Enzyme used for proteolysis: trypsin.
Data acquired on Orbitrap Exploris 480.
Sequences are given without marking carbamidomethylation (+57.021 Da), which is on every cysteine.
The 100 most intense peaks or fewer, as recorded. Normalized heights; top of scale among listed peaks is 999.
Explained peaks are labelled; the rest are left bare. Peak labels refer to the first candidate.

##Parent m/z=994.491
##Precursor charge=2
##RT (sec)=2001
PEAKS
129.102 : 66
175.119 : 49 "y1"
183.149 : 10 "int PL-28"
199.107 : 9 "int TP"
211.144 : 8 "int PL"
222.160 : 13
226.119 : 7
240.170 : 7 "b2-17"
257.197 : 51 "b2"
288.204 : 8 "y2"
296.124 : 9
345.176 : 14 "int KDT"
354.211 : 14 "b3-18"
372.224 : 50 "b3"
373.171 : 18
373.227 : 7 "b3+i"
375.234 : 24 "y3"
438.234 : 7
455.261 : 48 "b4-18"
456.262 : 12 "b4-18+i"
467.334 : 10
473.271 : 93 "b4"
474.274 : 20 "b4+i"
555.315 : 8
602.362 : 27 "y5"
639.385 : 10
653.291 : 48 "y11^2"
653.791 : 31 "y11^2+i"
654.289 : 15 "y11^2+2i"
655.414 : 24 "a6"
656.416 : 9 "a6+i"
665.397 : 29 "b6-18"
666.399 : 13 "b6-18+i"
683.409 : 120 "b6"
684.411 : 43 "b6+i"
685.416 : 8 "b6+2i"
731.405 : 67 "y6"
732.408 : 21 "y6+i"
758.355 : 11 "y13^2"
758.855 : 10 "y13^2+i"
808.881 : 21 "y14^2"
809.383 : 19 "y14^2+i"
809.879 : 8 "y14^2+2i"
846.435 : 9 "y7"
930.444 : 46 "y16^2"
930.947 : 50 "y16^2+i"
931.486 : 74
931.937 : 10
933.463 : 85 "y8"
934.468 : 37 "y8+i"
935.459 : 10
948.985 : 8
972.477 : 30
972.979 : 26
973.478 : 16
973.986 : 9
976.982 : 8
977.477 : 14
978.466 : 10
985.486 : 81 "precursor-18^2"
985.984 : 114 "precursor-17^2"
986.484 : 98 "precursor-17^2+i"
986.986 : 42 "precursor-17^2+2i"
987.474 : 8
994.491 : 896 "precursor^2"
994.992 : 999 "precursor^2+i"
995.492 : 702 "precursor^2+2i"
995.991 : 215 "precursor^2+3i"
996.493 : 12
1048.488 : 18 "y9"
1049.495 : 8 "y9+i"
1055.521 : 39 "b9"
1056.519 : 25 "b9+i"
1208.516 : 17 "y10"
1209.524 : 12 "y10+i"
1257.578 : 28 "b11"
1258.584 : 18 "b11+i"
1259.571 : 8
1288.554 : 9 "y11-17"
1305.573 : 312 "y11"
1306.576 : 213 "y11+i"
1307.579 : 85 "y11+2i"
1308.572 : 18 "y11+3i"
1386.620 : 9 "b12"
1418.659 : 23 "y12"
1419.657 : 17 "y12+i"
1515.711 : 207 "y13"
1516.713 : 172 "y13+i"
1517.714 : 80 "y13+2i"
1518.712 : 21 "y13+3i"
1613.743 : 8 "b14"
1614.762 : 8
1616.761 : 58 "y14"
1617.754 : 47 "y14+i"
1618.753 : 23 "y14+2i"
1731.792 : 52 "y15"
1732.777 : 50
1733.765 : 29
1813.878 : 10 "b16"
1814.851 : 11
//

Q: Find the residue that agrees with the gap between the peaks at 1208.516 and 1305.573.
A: Delta = 97.057; match: proline (P) (residue mass 97.053).

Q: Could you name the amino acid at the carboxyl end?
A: R (arginine).

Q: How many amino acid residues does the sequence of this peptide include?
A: 17 residues long.

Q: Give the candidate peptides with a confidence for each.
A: KKDTPLPCDSDENISIR, very strong

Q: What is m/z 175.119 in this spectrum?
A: m/z 175.119 = y1; the last residue (R), charge 1+.

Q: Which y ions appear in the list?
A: y1, y2, y3, y5, y6, y7, y8, y9, y10, y11, y12, y13, y14, y15 and y16.

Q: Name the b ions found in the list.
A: b2, b3, b4, b6, b9, b11, b12, b14 and b16.

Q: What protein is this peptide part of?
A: Alpha-2-macroglobulin (LOC127362163, A0A8P4KEH9), residues 476 to 492; number of other genes with the same peptide: 9.